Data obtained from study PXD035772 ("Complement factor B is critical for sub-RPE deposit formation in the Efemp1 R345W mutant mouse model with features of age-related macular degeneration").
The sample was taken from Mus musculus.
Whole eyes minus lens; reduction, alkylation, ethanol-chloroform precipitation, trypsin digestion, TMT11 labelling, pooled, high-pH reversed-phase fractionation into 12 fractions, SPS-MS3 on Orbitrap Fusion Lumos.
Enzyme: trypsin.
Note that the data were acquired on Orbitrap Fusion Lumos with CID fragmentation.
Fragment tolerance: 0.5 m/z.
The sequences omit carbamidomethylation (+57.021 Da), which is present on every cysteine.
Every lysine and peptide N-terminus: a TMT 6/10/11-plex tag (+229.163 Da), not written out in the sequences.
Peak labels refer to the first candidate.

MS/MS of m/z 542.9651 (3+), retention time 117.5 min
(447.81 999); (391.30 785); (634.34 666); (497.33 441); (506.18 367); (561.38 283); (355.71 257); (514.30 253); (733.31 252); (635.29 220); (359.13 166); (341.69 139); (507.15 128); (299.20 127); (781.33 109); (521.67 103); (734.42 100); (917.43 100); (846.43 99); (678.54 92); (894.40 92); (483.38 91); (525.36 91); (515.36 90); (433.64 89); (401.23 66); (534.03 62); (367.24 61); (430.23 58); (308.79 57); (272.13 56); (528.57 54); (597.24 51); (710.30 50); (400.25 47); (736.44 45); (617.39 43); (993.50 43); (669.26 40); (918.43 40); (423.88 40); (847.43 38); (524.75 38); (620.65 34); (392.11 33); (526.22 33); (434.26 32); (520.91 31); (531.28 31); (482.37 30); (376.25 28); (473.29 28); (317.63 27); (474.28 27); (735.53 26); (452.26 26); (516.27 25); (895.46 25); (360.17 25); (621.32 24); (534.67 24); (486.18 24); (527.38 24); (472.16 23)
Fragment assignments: 272.13: y2 +PR, 359.13: y3 +S, 506.18: y4 +F, 634.34: y5 +Q, 317.63: y5++, 733.31: y6 +V, 367.24: y6++, 846.43: y7 +L, 917.43: y8 +A, 597.24: b3 +DHD, 299.20: b3++, 710.30: b4 +I, 355.71: b4++, 781.33: b5 +A, 391.30: b5++, 894.40: b6 +L, 447.81: b6++, 993.50: b7 +V, 497.33: b7++, 561.38: b8++ +Q, 678.54: b10++ +FS, 360.17: y3 iso1, 507.15: y4 iso1, 635.29: y5 iso1, 734.42: y6 iso1, 847.43: y7 iso1, 895.46: b6 iso1, 918.43: y8 iso1
Peptide matches:
1. DHDIALVQFSPR (99%)
Precursor mass error: +0.4 ppm
Protein's organism: Mus musculus
Observed mass: 1625.873 Da
Residues the ladder does not order: D1-D3, P11-R12